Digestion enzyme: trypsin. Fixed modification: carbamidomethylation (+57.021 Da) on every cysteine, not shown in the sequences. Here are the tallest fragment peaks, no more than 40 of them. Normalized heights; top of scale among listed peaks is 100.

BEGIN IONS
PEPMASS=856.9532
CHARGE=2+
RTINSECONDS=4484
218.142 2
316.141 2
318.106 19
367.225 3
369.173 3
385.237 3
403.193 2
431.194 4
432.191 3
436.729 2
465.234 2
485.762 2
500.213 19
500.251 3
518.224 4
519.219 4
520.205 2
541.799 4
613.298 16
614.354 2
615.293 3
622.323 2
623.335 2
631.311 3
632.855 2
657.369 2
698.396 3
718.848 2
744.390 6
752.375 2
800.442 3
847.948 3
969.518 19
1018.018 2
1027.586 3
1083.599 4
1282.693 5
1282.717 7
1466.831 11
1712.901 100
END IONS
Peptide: DMALSILPHLMTTAAK
How sure: near certain, 99%
Could also be: -
Theoretical neutral mass: 1711.9001 Da
Error: -4.8 ppm
Neutral mass: 1711.892 Da
Assignments:
mz,ion
318.11,b_3+
431.19,b_4+
436.73,y_8++
500.21,b_5-H2O+
518.22,b_5+
541.80,y_10++
613.30,b_6-H2O+
622.32,y_6+
631.31,b_6+
632.86,y_12-H2O++
698.40,y_13++
744.39,b_7+
847.95,prec-H2O++
969.52,y_9+
1282.72,y_12+
1466.83,y_14+
1712.90,prec+